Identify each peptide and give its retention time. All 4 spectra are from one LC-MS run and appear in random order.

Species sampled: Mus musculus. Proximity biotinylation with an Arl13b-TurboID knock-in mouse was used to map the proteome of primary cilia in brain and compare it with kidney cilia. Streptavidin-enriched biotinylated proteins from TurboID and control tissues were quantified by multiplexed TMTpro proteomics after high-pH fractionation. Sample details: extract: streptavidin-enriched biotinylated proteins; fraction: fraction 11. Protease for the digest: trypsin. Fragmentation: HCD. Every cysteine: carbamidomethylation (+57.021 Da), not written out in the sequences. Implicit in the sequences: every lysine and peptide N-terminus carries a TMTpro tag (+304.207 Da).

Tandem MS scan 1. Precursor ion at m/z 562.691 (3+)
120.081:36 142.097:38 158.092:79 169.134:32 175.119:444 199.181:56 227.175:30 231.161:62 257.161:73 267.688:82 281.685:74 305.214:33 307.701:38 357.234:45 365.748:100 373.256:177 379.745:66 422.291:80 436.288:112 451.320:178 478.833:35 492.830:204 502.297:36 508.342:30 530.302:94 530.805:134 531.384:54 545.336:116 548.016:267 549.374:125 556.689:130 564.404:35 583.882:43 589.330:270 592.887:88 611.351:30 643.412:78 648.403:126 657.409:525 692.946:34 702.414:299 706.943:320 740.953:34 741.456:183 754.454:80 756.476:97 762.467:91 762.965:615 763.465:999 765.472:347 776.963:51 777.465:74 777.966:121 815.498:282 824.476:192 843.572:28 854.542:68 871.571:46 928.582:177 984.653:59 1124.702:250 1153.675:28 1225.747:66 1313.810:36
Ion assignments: 175.119 y1, 373.256 y3, 502.297 y4, 589.330 y5, 702.414 y6, 815.498 y7, 928.582 y8, 1124.702 y10, 1225.747 y11, 231.161 b1^2, 281.685 b2^2, 379.745 b4^2, 871.571 b5, 436.288 b5^2, 984.653 b6, 492.830 b6^2, 549.374 b7^2, 592.887 b8^2, 1313.810 b9, 657.409 b9^2, 706.943 b10^2, 756.476 b11^2, 158.092 y1-NH3, 257.161 y2-NH3, 545.336 b2-NH3, 741.456 b4-NH3, 854.542 b5-NH3, 583.882 b8-H2O^2, 648.403 b9-H2O^2, 843.572 a5, 556.689 p-H2O^3, 199.181 int IL-CO, 227.175 int IL, 305.214 whole tag
Shortlist:
  RTPVILISEVVR, 99%
Elution time: 75.4 minutes

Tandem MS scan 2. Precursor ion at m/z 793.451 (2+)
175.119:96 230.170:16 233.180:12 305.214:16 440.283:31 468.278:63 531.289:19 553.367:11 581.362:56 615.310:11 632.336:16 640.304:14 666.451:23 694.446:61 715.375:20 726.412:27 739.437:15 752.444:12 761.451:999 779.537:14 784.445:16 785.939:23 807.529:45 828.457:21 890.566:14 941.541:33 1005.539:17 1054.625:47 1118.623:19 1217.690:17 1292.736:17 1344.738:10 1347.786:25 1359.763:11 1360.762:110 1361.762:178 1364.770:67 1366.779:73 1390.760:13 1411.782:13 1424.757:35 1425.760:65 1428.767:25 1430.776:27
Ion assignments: 175.119 y1, 531.289 y4, 632.336 y5, 1005.539 y8, 1118.623 y9, 468.278 b1, 581.362 b2, 694.446 b3, 807.529 b4, 1411.782 b9, 615.310 y5-NH3, 715.375 y6-CH4SO, 828.457 y7-CH4SO, 941.541 y8-CH4SO, 1054.625 y9-CH4SO, 890.566 b5-CH4SO, 1347.786 b9-CH4SO, 440.283 a1, 553.367 a2, 666.451 a3, 779.537 a4, 761.451 p-CH4SO^2, 784.445 p-H2O^2, 305.214 whole tag
Shortlist:
  YIILM[Oxidation]TLQDR, 99%
Elution time: 74.0 minutes

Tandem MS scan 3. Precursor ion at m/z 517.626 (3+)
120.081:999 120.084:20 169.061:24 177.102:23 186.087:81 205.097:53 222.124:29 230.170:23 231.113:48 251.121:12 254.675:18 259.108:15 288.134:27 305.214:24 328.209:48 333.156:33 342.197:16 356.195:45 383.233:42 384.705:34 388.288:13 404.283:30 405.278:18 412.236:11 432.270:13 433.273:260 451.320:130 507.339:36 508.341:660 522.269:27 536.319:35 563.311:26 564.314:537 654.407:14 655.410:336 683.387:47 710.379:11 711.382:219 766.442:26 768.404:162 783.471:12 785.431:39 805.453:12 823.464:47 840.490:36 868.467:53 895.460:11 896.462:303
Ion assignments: 451.320 y1, 508.341 y2, 254.675 y2^2, 655.410 y3, 328.209 y3^2, 783.471 y4, 840.490 y5, 433.273 b1, 564.314 b2, 711.382 b3, 768.404 b4, 896.462 b5, 766.442 y4-NH3, 823.464 y5-NH3, 412.236 y5-NH3^2, 405.278 a1, 536.319 a2, 683.387 a3, 868.467 a5, 177.102 int FG-CO, 186.087 int GQ, 205.097 int FG, 333.156 int FGQ, 120.081 immonium F, 305.214 whole tag
Shortlist:
  QMFGQFGK, 99%
Elution time: 61.0 minutes

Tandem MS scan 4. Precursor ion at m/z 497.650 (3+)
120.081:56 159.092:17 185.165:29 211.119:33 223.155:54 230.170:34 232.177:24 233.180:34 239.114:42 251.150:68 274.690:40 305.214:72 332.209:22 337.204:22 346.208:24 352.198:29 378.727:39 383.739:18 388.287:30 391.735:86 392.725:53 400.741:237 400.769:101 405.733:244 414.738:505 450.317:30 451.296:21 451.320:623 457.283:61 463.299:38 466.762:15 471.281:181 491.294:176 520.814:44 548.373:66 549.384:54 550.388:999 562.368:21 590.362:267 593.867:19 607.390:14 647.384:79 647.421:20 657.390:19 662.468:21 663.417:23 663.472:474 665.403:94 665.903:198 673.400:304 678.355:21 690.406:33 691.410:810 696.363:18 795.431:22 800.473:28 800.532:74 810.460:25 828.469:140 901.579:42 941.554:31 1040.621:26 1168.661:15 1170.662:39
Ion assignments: 451.320 y1, 550.388 y2, 663.472 y3, 800.532 y4, 400.769 y4^2, 901.579 y5, 451.296 y5^2, 491.294 b1, 590.362 b2, 691.410 b3, 828.469 b4, 414.738 b4^2, 941.554 b5, 471.281 b5^2, 1040.621 b6, 520.814 b6^2, 673.400 b3-H2O, 810.460 b4-H2O, 405.733 b4-H2O^2, 463.299 a1, 562.368 a2, 663.417 a3, 800.473 a4, 211.119 int TH-CO, 223.155 int HL-CO, 239.114 int TH, 251.150 int HL, 352.198 int THL, 159.092 immonium W, 305.214 whole tag
Shortlist:
  WVTHLVK, 99%
Elution time: 65.1 minutes